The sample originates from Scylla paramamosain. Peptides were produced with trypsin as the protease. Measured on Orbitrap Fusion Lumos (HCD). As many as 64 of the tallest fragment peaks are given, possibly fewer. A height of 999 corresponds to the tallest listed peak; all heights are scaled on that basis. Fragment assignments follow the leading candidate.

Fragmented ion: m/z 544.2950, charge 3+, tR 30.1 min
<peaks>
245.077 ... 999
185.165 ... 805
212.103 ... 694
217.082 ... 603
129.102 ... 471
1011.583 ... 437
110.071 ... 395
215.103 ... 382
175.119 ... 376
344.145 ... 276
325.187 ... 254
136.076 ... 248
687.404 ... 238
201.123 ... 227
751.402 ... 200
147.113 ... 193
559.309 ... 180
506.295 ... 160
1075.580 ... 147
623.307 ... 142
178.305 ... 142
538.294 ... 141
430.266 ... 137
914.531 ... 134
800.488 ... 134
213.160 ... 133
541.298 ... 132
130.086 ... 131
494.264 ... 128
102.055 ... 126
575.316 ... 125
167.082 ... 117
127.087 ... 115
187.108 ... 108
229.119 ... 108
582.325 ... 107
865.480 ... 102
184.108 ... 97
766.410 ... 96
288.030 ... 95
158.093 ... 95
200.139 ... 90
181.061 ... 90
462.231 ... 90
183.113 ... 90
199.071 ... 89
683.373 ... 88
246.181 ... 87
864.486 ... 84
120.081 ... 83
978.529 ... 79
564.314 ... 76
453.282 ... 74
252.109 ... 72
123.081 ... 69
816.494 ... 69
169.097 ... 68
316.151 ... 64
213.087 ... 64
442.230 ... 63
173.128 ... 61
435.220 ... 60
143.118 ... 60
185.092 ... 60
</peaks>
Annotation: 147.113 = y1 +K; 246.181 = y2 +V; 494.264 = y4 +TM[+15.9949]; 623.307 = y5 +E; 751.402 = y6 +K; 864.486 = y7 +I; 978.529 = y8 +N; 1075.580 = y9 +P; 538.294 = y9++; 213.160 = b2 +IV; 129.102 = y1-H2O; 130.086 = y1-NH3; 430.266 = y4-CH4SO; 559.309 = y5-CH4SO; 687.404 = y6-CH4SO; 800.488 = y7-CH4SO; 914.531 = y8-CH4SO; 1011.583 = y9-CH4SO; 506.295 = y9-CH4SO++; 185.165 = a2; 102.055 = imm(E)
Plausible peptides:
  IVDEVPNIKETM[+15.9949]VK (99%)
Calculated monoisotopic mass: 1629.8648 Da | Mass error: -1.0 ppm | Share of listed intensity explained: 37% | Backbone bonds with an ion: 9 of 13 | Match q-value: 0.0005 | Order not fixed by the main ion series: I1-V2, D3-V5, T11-M12